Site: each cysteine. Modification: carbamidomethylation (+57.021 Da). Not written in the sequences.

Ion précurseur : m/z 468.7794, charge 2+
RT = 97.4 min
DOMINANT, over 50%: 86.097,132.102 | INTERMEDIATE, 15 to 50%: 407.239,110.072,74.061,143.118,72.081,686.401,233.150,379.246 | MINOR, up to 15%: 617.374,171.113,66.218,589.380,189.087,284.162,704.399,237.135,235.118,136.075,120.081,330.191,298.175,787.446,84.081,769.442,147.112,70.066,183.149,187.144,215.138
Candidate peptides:
* GLVHPLSTL (0.99)
Modifications: none
Calculated mass: 935.5440 Da
Mass error: +0.2 ppm
Bonds covered: 5 of 8
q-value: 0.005
Precursor neutral mass: 935.544 Da
Peptide ends: one end was not made by the enzyme
Order not shown by the fragments: G1-L2, V3-H4, P5-L6
Annotation: 132.102 y1 | 233.150 y2 | 171.113 b2 | 407.239 b4 | 617.374 b6 | 704.399 b7 | 215.138 y2-H2O | 686.401 b7-H2O | 787.446 b8-H2O | 143.118 a2 | 379.246 a4 | 589.380 a6 | 189.087 int(ST) | 235.118 int(HP) | 237.135 int(VH) | 298.175 int(PLS) | 70.066 immonium P | 72.081 immonium V | 74.061 immonium T | 86.097 immonium L/I | 110.072 immonium H

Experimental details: Digestion: trypsin. The experiment used Q Exactive Plus as its mass spectrometer.